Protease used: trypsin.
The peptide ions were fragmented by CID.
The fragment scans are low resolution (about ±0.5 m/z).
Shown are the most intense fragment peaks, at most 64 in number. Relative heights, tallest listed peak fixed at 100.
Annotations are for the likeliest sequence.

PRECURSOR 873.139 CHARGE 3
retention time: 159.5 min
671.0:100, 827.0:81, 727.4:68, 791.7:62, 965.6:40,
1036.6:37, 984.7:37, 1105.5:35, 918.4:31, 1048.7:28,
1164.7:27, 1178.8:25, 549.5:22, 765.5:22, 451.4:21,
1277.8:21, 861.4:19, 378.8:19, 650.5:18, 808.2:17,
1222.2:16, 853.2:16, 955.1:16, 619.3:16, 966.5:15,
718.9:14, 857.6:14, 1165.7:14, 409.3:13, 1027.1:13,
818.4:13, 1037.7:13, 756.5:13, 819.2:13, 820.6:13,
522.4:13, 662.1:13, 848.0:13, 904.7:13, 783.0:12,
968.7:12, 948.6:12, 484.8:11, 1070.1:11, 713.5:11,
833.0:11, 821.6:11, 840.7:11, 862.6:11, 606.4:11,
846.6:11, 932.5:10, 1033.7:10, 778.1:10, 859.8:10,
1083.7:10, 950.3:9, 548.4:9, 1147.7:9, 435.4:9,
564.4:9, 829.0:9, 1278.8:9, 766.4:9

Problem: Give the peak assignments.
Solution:
409.3	y3 +FSR
522.4	y4 +I
650.5	y5 +Q
765.5	y6 +D
965.6	y8 +SI
1036.6	y9 +A
1164.7	y10 +Q
1277.8	y11 +I
619.3	b3 +(tmtpro)-QSV
756.5	b4 +H
378.8	b4^2
435.4	b5^2 +I
968.7	b6 +V
484.8	b6^2
549.5	b7^2 +E
606.4	b8^2 +N
671.0	b9^2 +E
727.4	b10^2 +I
791.7	b11^2 +Q
827.0	b12^2 +A
984.7	b15^2 +SID
1048.7	b16^2 +Q
1105.5	b17^2 +I
1178.8	b18^2 +F
1222.2	b19^2 +S
918.4	b14-H2O^2
766.4	y6 13C
966.5	y8 13C
1037.7	y9 13C
1165.7	y10 13C
1278.8	y11 13C

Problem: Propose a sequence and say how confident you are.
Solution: (tmtpro)-QSVHIVENEIQASIDQIFSR, almost certain

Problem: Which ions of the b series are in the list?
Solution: b3, b4, b5, b6, b7, b8, b9, b10, b11, b12, b15, b16, b17, b18 and b19.

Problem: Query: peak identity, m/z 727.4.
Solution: What appears at m/z 727.4 is b10^2, namely the first 10 residues (QSVHIVENEI), charge 2+.

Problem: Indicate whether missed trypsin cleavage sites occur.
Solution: Missed sites: 0.